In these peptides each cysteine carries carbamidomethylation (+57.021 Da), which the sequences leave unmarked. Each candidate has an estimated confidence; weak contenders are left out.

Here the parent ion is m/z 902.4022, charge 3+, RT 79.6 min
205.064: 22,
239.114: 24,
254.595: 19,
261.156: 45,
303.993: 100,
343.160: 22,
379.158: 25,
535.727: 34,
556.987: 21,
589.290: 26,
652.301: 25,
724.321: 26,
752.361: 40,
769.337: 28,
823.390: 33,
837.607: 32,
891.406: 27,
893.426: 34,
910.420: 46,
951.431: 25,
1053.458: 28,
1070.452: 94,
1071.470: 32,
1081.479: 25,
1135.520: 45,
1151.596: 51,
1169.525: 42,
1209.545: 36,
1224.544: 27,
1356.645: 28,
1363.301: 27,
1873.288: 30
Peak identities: 261.16 [y2 +NK]; 589.29 [y5 +DNV]; 752.36 [y6 +Y]; 823.39 [y7 +A]; 910.42 [y8 +S]; 1070.45 [y9 +C]; 535.73 [y9^2]; 379.16 [b3 +YTN]; 1169.53 [b11]; 724.32 [b6-H2O]; 1081.48 [b10-NH3]
Leading candidate: YTNLSYIGEGAYGM(ox)VCSAYDNVNK
Confidence: strong, 90%
Lower-ranked matches: -
Mods: oxidation on M14
Elemental formula: C117H173N29O41S2
Share of listed intensity explained: 39%
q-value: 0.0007
From protein: Mitogen-activated protein kinase 1 (MAPK1, P46196)
Location: 25-48
Protein's organism: Bos taurus
Precursor neutral mass: 2704.185 Da
Order taken from the database: Y1-N3, L4-A11, Y12-V15, D20-V22, N23-K24

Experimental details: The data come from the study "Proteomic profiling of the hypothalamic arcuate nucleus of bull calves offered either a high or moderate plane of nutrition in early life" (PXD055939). Species of origin: Bos taurus. Conditions of this sample: material: hypothalamic arcuate nucleus. Proteins were cut into peptides with trypsin. MS/MS on Q Exactive HF, fragmentation by HCD.